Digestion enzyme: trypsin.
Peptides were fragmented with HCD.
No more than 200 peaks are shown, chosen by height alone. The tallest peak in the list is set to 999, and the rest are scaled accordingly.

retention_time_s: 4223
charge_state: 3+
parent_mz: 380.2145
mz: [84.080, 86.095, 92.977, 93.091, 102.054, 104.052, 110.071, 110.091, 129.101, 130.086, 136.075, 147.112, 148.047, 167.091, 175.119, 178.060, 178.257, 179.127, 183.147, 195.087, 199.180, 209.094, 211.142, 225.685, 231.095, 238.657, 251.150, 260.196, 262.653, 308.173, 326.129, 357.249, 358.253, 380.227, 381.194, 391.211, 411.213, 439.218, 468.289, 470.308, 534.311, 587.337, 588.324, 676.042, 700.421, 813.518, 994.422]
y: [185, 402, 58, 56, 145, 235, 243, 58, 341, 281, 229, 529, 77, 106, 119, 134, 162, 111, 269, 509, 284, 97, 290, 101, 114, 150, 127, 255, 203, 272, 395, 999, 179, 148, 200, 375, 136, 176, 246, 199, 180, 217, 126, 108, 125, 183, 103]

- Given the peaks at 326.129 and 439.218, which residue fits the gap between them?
  A residue mass of 113.084, that of leucine or isoleucine (L/I), matches the observed gap of 113.089.

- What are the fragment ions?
  147.112 -> y1 +K, 260.196 -> y2 +L, 357.249 -> y3 +P, 179.127 -> y3++, 587.337 -> y5 +TE, 700.421 -> y6 +L, 813.518 -> y7 +L, 326.129 -> b3 +MGH, 439.218 -> b4 +L, 129.101 -> y1-H2O, 130.086 -> y1-NH3, 468.289 -> y4-H2O, 411.213 -> a4, 167.091 -> internal GH-CO, 183.147 -> internal PL-CO, 195.087 -> internal GH, 211.142 -> internal PL, 231.095 -> internal TE, 251.150 -> internal HL, 308.173 -> internal GHL, 84.080 -> imm K-NH3, 86.095 -> imm L/I, 102.054 -> imm E, 104.052 -> imm M, 110.071 -> imm H, 358.253 -> y3 iso1

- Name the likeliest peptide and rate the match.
  MGHLLTEPLK 99%